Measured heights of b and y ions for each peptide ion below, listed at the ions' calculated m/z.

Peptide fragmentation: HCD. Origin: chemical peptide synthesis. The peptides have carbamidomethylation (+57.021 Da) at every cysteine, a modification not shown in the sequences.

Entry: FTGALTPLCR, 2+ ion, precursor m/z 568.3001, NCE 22
646.334 ... 100% y5
545.286 ... 99% y4
887.477 ... 86% y8
759.418 ... 58% y6
249.123 ... 54% b2
377.182 ... 35% b4
490.266 ... 31% b5
591.314 ... 20% b6
494.766 ... 12% y9++
306.145 ... 10% b3
444.242 ... 10% y8++
830.455 ... 9% y7
988.524 ... 6% y9
175.119 ... 3% y1
335.150 ... 2% y2
380.213 ... 2% y6++
323.671 ... 1% y5++
801.451 ... 1% b8
448.234 ... 1% y3
961.481 ... 1% b9
415.731 ... 1% y7++

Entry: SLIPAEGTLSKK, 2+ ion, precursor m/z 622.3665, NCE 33
930.525 ... 100% y9
465.766 ... 65% y9++
201.123 ... 48% b2
833.473 ... 15% y8
762.436 ... 13% y7
633.393 ... 10% y6
522.308 ... 6% y10++
314.207 ... 6% b3
1043.609 ... 4% y10
147.113 ... 3% y1
362.240 ... 3% y3
475.324 ... 2% y4
275.208 ... 2% y2
576.372 ... 1% y5
417.240 ... 1% y8++

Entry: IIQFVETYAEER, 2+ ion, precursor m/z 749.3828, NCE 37
1143.532 ... 100% y9
897.395 ... 96% y7
996.463 ... 88% y8
768.352 ... 63% y6
1271.590 ... 44% y10
304.162 ... 42% y2
355.234 ... 41% b3
175.119 ... 37% y1
227.175 ... 36% b2
667.305 ... 30% y5
504.241 ... 26% y4
433.204 ... 12% y3
502.302 ... 7% b4
1384.674 ... 5% y11

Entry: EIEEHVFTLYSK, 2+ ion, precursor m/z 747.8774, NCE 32
234.145 ... 100% y2
758.408 ... 67% y6
397.208 ... 54% y3
857.477 ... 47% y7
147.113 ... 41% y1
737.346 ... 39% b6
638.278 ... 38% b5
994.536 ... 36% y8
497.771 ... 33% y8++
1252.621 ... 26% y10
611.340 ... 26% y5
243.134 ... 25% b2
985.463 ... 23% b8
626.814 ... 22% y10++
884.415 ... 18% b7
1123.578 ... 17% y9
510.292 ... 17% y4
1098.547 ... 16% b9
683.356 ... 13% y11++
372.177 ... 12% b3
562.293 ... 11% y9++
1261.610 ... 6% b10
501.219 ... 5% b4
493.235 ... 3% b8++
1348.642 ... 2% b11

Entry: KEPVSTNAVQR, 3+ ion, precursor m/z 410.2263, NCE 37
175.119 ... 100% y1
303.178 ... 67% y2
402.246 ... 49% y3
473.283 ... 38% y4
587.326 ... 25% y5
258.145 ... 25% b2
454.266 ... 17% b4
355.198 ... 11% b3
775.406 ... 6% y7
756.389 ... 6% b7
688.374 ... 5% y6
541.298 ... 5% b5

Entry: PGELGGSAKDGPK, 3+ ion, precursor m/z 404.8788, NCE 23
558.288 ... 100% y12++
456.725 ... 40% b10++
399.211 ... 35% b9++
301.187 ... 30% y3
465.256 ... 25% y10++
529.777 ... 16% y11++
408.714 ... 16% y9++
485.235 ... 10% b11++
155.081 ... 9% b2
284.124 ... 9% b3
816.421 ... 8% y9
416.214 ... 6% y4
380.203 ... 6% y8++
397.208 ... 6% b4
544.309 ... 5% y5
615.346 ... 5% y6
147.113 ... 5% y1
351.693 ... 5% y7++
511.251 ... 4% b6
308.177 ... 4% y6++
598.283 ... 4% b7
533.762 ... 3% b12++
454.230 ... 3% b5
759.400 ... 2% y8
702.378 ... 2% y7
929.505 ... 2% y10
669.320 ... 2% b8
244.166 ... 2% y2
272.658 ... 1% y5++

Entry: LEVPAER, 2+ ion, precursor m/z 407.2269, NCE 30
472.251 ... 100% y4
243.134 ... 72% b2
571.320 ... 48% y5
236.629 ... 18% y4++
700.362 ... 17% y6
175.119 ... 12% y1
375.199 ... 5% y3
286.164 ... 2% y5++
342.202 ... 1% b3
304.162 ... 1% y2

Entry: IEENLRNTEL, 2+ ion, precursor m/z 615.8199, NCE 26
243.134 ... 100% b2
988.506 ... 88% y8
1117.548 ... 36% y9
970.495 ... 27% b8
859.463 ... 26% y7
550.273 ... 24% b9++
1099.538 ... 23% b9
632.336 ... 23% y5
132.102 ... 13% y1
485.751 ... 13% b8++
745.420 ... 11% y6
372.177 ... 10% b3
755.405 ... 8% b6
869.448 ... 7% b7
599.304 ... 6% b5
261.145 ... 6% y2
559.278 ... 4% y9++
435.227 ... 2% b7++
362.192 ... 2% y3
494.757 ... 2% y8++
378.206 ... 1% b6++

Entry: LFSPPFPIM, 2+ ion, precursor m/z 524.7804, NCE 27
786.419 ... 100% b7
150.058 ... 91% y1
899.503 ... 37% b8
263.142 ... 30% y2
261.160 ... 8% b2
348.192 ... 8% b3

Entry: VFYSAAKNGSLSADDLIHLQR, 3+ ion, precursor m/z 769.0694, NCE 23
553.320 ... 100% y4
1030.032 ... 98% y19++
247.144 ... 90% b2
948.500 ... 56% y18++
666.405 ... 54% y5
763.860 ... 49% b15++
447.761 ... 49% y7++
869.466 ... 47% y16++
416.262 ... 44% y3
277.164 ... 43% y4++
833.947 ... 37% y15++
303.178 ... 36% y2
584.309 ... 33% y10++
820.402 ... 32% b16++
945.473 ... 31% b18++
175.119 ... 31% y1
1009.543 ... 30% y8
904.984 ... 29% y17++
390.248 ... 29% y6++
333.706 ... 22% y5++
410.207 ... 21% b3
1002.015 ... 18% b19++
639.314 ... 17% b6
1167.612 ... 16% y10
894.516 ... 16% y7
540.793 ... 15% y9++
712.878 ... 15% y13++
568.277 ... 14% b5
779.489 ... 13% y6
1080.580 ... 13% y9
505.275 ... 13% y8++
497.239 ... 12% b4
613.314 ... 11% b12++
1066.045 ... 11% b20++
1025.505 ... 10% b10
1138.589 ... 10% b11
706.346 ... 8% b14++
1526.712 ... 8% b15
640.852 ... 8% y11++
876.944 ... 8% b17++
684.367 ... 8% y12++
1411.685 ... 7% b14
569.798 ... 6% b11++
767.409 ... 6% b7
1103.566 ... 5% y20++
938.473 ... 5% b9
1225.621 ... 5% b12

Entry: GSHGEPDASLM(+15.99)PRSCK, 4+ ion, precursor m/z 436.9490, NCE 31
647.329 ... 100% y5
468.184 ... 76% b5
497.744 ... 68% y8++
454.228 ... 51% y7++
533.263 ... 48% y9++
397.686 ... 31% y6++
283.122 ... 25% b6++
794.365 ... 24% y6
680.263 ... 21% b7
339.141 ... 21% b4
590.776 ... 16% y10++
282.120 ... 15% b3
324.168 ... 13% y5++
340.635 ... 11% b7++
426.537 ... 8% y11+++
147.113 ... 8% y1
907.449 ... 7% y7
376.154 ... 5% b8++
550.277 ... 5% y4
751.301 ... 5% b8
394.175 ... 3% y3
994.481 ... 2% y8
307.143 ... 2% y2
565.237 ... 2% b6
639.302 ... 1% y11++
234.596 ... 1% b5++